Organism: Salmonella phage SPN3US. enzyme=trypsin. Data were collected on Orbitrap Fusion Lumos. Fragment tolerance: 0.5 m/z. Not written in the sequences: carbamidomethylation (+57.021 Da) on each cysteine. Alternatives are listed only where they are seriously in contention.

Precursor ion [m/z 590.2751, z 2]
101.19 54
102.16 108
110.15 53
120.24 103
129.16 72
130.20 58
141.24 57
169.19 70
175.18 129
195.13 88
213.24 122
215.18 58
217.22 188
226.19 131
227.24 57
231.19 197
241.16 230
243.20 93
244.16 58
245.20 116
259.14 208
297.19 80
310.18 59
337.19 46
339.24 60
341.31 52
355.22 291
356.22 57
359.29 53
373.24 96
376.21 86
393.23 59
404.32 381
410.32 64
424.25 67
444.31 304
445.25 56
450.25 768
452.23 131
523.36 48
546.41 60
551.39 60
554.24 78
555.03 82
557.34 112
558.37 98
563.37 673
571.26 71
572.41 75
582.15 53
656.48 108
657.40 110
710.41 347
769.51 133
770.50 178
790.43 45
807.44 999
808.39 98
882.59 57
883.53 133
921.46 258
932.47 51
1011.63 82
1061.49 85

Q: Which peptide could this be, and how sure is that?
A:
#1 EENPFLGW[Dioxidation]R (prob. 90%)

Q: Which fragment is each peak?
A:
y1 175.18
y2 393.23
y3 450.25
y4 563.37
y5 710.41
y6 807.44
y6^2 404.32
y7 921.46
b2 259.14
b3 373.24
y2-NH3 376.21
y6-NH3 790.43
b2-H2O 241.16
b3-H2O 355.22
b4-H2O 452.23
a1 102.16
a2 231.19
imm F 120.24
y6+i 808.39

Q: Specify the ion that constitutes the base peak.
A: m/z 807.44 = y6; the last 6 residues (PFLGWR), charge 1+.

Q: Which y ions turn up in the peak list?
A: y1, y2, y3, y4, y5, y6 and y7.